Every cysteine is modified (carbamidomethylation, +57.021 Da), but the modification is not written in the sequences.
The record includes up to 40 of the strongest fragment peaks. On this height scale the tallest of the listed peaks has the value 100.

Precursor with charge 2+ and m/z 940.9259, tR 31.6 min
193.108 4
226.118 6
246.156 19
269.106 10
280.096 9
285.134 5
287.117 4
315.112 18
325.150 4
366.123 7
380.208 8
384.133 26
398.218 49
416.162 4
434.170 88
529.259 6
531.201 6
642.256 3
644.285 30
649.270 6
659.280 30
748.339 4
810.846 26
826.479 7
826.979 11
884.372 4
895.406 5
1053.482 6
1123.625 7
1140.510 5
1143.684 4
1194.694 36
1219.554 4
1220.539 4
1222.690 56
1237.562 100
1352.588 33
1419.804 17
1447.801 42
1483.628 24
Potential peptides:
- LFHMDPSGTFVQCDAR (near certain, 99%)
Elemental formula: C81H121N23O25S2
Backbone bonds with an ion: 10 of 15
Protein: Proteasome subunit alpha type-5 (PSMA5, P28066)
Location: 153-168
Protein's organism: Homo sapiens
Measured neutral mass: 1879.837 Da
Order taken from the database: L1-F2, G8-T9, Q12-D14, A15-R16
Matched peaks:
- 246.156: y(2)
- 269.106: internal HM
- 285.134: internal FH
- 380.208: b(3)-H2O
- 384.133: internal HMD
- 398.218: b(3)
- 529.259: b(4)
- 531.201: internal FHMD
- 644.285: b(5)
- 649.270: y(5)
- 748.339: y(6)
- 810.846: y(14) 2+
- 895.406: y(7)
- 1053.482: y(9)
- 1140.510: y(10)
- 1219.554: y(11)-H2O
- 1220.539: y(11)-NH3
- 1237.562: y(11)
- 1352.588: y(12)
- 1483.628: y(13)

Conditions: The analysed material came from Homo sapiens. Sample conditions: run type: fraction series; strain: Hep3B; material: cells; health: hepatocellular carcinoma; method: Q Exactive, data-dependent LC-MS/MS; fraction: fraction 13. The spectra were recorded with HCD fragmentation.